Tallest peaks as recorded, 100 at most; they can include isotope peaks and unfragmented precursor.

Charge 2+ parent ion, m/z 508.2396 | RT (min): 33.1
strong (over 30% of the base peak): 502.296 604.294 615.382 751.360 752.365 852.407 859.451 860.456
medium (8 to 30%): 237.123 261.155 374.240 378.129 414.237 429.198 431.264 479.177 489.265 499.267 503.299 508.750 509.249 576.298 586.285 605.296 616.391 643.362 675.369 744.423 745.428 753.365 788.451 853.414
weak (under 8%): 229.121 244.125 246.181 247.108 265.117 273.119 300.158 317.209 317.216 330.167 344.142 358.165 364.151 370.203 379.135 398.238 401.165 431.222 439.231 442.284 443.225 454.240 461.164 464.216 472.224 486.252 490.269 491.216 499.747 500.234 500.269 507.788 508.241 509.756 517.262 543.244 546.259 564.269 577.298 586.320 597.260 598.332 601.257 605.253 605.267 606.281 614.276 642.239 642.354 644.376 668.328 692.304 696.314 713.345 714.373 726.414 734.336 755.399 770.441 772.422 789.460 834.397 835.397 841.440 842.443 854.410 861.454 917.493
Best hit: YTFDDINK
How sure: very strong, 99%
Alternative assignments: none
Modified residues: none | Calculated monoisotopic mass: 1014.4658 Da | Precursor mass error: -1.2 ppm | Bond coverage: 6 of 7 | Order not shown by the fragments: N7-K8
Fragment assignments:
- 237.123: a2
- 244.125: y2-NH3
- 247.108: b2-H2O
- 261.155: y2
- 265.117: b2
- 344.142: DDI internal
- 364.151: TFD internal
- 374.240: y3
- 378.129: FDD internal
- 379.135: FDD internal 13C
- 479.177: TFDD internal
- 489.265: y4
- 490.269: y4 13C
- 491.216: FDDI internal
- 508.241: p²⁺
- 586.285: y5-H2O
- 604.294: y5
- 605.296: y5 13C
- 642.239: b5
- 734.336: y6-NH3
- 751.360: y6
- 752.365: y6 13C
- 753.365: y6 13C2
- 834.397: y7-H2O
- 852.407: y7
- 853.414: y7 13C
- 854.410: y7 13C2

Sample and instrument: Source species: Phocaeicola dorei CL02T00C15. Recorded for this sample: strain: CL02T00C15; medium: SAB+ broth. The peptides result from digestion with trypsin. Instrument of acquisition: timsTOF Pro.